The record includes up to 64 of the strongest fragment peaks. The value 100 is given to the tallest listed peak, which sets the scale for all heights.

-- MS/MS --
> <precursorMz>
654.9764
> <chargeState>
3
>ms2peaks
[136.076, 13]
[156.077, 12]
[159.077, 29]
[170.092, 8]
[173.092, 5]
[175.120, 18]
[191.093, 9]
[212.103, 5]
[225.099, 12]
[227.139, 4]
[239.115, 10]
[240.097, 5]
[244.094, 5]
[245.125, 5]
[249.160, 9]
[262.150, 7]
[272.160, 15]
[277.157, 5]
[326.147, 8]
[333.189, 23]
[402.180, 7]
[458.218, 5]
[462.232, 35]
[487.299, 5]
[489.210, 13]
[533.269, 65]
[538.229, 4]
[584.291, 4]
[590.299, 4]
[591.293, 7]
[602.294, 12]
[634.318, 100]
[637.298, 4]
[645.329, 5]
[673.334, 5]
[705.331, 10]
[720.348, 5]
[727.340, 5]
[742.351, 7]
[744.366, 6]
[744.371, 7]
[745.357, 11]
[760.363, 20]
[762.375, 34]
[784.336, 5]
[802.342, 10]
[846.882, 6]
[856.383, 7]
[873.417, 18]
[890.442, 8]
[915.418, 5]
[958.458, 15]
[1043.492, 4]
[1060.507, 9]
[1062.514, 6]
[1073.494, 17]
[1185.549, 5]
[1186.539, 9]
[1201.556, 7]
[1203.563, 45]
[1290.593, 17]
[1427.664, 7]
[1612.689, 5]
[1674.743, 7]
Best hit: SAIYTHSPTDQQTAEASR
Confidence: 99%
PTMs: none; Chemical formula: C81H127N25O32; Matched intensity: 81%; Species: Streptomyces rimosus; Neutral mass: 1961.907 Da; Stretches of unproven order: S1-A2, Y4-T5, P8-T9
Peaks accounted for: 634.318 y6 | 533.269 y5 | 1203.563 y11 | 462.232 y4 | 762.375 y7 | 159.077 b2 | 333.189 y3 | 760.363 b7 | 175.120 y1 | 873.417 y8-17 | 1073.494 b10 | 1290.593 y12 | 272.160 b3 | 958.458 b9 | 489.210 int YTHS | 136.076 imm. Y | 602.294 y11^2 | 225.099 int HS | 745.357 y7-17 | 239.115 int TH | 705.331 y13-18^2 | 1186.539 y11-17 | 249.160 int IY-28 | 890.442 y8 | 326.147 int THS | 262.150 y2 | 742.351 b7-18 | 402.180 int YTH | 1674.743 y15-17 | 1201.556 b11 | 1427.664 y13 | 744.366 y7-18 | 173.092 int TA | 244.094 int DQ | 1185.549 y11-18 | 277.157 int IY | 245.125 y2-17 | 673.334 b6 | 637.298 y12-17^2

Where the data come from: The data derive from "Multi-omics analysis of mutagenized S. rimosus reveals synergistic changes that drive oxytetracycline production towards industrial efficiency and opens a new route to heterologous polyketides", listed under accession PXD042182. The sample was taken from Streptomyces rimosus subsp. rimosus. Sample details: material: cells. The sample was digested using trypsin. For these measurements the instrument was Q Exactive HF. Fragment peaks have been charge-reduced to 1+ wherever their charge could be determined.